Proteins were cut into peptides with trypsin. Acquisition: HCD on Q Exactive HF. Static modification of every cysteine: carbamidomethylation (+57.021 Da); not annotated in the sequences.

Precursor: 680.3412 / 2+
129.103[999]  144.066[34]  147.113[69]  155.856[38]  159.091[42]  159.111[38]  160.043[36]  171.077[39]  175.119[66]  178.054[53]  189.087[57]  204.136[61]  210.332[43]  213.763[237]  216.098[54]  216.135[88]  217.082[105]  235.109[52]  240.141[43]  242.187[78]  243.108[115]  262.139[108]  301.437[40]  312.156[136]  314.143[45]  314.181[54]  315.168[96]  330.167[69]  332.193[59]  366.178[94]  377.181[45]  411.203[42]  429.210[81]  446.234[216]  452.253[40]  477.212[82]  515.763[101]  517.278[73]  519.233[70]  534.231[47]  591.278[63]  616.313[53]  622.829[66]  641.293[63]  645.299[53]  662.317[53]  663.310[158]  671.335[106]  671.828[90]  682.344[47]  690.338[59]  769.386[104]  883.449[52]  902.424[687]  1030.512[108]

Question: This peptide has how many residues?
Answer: Residues: 12.

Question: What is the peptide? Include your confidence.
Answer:
1. DTIKPDVNQSKD, confident, 99%

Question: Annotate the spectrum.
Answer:
* 902.424 = y8
* 312.156 = b3-H2O
* 262.139 = y2
* 1030.512 = y9
* 671.335 = precursor-H2O²⁺
* 217.082 = b2
* 515.763 = y9²⁺
* 671.828 = precursor-NH3²⁺
* 429.210 = int(VNQS)
* 330.167 = b3
* 622.829 = y11²⁺
* 641.293 = int(PDVNQS)
* 591.278 = y5
* 690.338 = y6
* 189.087 = a2
* 883.449 = b8

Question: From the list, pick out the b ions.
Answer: b2, b3 and b8.

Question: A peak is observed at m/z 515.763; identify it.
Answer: m/z 515.763 is y9²⁺: the last 9 residues (KPDVNQSKD), charge 2+.